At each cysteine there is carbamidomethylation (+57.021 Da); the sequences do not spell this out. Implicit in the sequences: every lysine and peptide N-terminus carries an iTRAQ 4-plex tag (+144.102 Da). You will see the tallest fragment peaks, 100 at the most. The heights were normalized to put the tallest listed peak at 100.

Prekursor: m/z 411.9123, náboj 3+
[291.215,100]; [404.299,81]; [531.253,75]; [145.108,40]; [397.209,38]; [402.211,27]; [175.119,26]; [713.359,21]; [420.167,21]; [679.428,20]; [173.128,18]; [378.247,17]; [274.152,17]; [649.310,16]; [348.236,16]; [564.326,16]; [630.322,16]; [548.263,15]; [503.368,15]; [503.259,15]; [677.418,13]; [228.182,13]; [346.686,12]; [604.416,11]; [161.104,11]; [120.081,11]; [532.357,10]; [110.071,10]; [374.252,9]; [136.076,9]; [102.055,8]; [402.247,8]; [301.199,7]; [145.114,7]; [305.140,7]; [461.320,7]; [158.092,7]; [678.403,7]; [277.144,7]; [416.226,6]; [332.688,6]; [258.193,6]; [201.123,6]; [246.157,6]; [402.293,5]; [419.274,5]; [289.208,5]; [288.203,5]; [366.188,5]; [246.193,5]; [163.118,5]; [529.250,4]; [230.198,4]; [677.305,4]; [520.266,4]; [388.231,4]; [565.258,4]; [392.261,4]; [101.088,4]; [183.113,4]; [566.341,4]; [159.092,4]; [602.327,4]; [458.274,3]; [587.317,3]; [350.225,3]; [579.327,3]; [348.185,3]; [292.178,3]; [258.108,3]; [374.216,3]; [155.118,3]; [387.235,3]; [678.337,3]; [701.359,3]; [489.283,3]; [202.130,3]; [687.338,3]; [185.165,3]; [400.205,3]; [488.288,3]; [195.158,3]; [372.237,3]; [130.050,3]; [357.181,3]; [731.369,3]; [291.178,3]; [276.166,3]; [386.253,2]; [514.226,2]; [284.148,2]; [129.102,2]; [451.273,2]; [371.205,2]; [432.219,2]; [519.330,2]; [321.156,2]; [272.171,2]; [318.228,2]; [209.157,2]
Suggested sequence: EQEVTVLK (high)
Formula: C49[13C]6H96N12[15N]2O17; Theoretical neutral mass: 1232.7220 Da; Backbone bonds with an ion: 7 of 7; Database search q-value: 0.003; Protein match: Myosin-11 (Myh11, O08638); Position in protein: 1173-1180; Measured neutral mass: 1232.715 Da; Order not fixed by the main ion series: none
Fragment annotation: 102.06 -> immonium E | 145.11 -> intact tag | 246.16 -> a1 | 274.15 -> b1 | 291.22 -> y1 | 374.22 -> a2 | 402.21 -> b2 | 404.30 -> y2 | 503.26 -> a3 | 503.37 -> y3 | 514.23 -> b3-NH3 | 531.25 -> b3 | 602.33 -> a4 | 604.42 -> y4 | 630.32 -> b4 | 713.36 -> b5-H2O | 731.37 -> b5

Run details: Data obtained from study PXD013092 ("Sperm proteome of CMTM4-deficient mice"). The sample was sourced from Mus musculus. Cmtm4 knockout mice made by CRISPR-Cas9 show male infertility. Sperm proteins from pooled knockout and wild-type mice were compared by iTRAQ-labelled quantitative proteomics. Sample details: material: sperm; itraq mix: Cmtm4 knockout and wild type. Digest: trypsin. Measured on Q Exactive.